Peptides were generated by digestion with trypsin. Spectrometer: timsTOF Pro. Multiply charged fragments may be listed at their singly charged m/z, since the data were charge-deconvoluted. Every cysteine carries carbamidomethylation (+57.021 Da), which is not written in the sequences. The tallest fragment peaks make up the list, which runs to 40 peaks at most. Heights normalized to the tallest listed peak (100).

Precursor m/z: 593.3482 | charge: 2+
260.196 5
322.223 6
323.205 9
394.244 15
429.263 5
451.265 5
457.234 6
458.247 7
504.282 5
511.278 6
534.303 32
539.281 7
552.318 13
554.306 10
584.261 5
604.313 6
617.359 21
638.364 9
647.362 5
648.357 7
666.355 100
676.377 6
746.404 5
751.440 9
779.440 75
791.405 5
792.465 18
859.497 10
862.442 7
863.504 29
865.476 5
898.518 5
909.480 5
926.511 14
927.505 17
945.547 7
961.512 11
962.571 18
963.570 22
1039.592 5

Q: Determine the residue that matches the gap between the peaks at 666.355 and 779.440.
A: The step is 113.085; leucine or isoleucine (L/I) has residue mass 113.084 and matches it.

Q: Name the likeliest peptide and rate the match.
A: IKFYNLFLK - 0.90

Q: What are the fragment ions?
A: y2 (260.196), b4-H2O (534.303), b4 (552.318), y5-NH3 (617.359), a5 (638.364), b5-H2O (648.357), b5 (666.355), b6 (779.440), a7 (898.518), b7-NH3 (909.480), b7 (926.511), y7-NH3 (927.505), b8 (1039.592)

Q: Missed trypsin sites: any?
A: 1, namely after K2.